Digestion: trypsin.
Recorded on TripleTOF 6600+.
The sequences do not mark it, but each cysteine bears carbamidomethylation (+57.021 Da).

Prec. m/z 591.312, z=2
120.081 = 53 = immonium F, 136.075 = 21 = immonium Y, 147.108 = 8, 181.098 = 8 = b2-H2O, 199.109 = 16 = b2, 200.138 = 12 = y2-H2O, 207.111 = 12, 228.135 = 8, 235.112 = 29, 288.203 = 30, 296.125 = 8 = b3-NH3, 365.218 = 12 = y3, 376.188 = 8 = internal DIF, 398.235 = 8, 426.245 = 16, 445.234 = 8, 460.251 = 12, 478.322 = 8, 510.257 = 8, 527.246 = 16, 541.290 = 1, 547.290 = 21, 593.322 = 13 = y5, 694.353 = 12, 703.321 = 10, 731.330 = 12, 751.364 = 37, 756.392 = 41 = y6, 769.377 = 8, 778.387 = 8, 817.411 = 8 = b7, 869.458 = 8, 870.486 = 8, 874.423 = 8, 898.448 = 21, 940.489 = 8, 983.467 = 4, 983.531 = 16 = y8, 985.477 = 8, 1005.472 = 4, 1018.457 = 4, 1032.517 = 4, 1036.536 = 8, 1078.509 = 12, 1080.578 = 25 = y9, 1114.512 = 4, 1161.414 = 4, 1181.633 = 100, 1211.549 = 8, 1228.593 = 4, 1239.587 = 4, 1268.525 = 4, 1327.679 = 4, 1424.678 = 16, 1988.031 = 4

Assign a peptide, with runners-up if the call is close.
  TPNIYDIFAK (very high)
Further peaks fit a co-eluting peptide: AYLPVNESFGFSGDLR [z=3] - y2 288.20, y4 460.25, y6 694.35, y8 898.45, y9 985.48, y10 1114.51, y13 1424.68